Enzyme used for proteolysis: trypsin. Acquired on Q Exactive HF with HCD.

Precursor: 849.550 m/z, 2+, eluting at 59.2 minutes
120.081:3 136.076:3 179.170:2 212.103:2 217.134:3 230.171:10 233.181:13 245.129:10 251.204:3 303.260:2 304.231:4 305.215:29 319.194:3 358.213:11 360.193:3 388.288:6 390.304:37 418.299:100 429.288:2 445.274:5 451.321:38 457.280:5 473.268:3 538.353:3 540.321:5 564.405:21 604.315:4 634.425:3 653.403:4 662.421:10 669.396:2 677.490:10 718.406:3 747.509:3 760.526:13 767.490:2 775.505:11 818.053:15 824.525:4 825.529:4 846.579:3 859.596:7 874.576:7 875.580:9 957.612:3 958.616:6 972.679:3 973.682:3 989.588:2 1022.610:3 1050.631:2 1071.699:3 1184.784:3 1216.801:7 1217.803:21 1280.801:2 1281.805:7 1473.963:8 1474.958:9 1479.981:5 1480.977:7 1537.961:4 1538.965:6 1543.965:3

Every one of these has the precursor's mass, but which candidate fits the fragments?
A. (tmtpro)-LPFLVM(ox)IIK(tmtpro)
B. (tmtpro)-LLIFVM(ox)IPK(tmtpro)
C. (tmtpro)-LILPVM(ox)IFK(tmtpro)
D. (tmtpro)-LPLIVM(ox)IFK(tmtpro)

Candidate A. Matches among the b and y ions: 9 for A, 3 for B, 3 for C and 3 for D.

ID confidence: 99%
Peaks accounted for:
* 120.08 = imm(F)
* 217.13 = internal PF-CO
* 245.13 = internal PF
* 305.22 = tag ion
* 358.21 = internal PFL
* 360.19 = internal LVM(ox)
* 390.30 = a1
* 418.30 = b1
* 451.32 = y1
* 457.28 = internal PFLV
* 564.41 = y2
* 604.32 = internal PFLVM(ox)
* 634.43 = a3
* 662.42 = b3
* 677.49 = y3
* 747.51 = a4
* 760.53 = y4-CH4SO
* 775.51 = b4
* 824.53 = y4
* 846.58 = a5
* 859.60 = y5-CH4SO
* 874.58 = b5
* 957.61 = b6-CH4SO
* 972.68 = y6-CH4SO
* 973.68 = y6-CH4SO M+1
* 1216.80 = y8-CH4SO
* 1280.80 = y8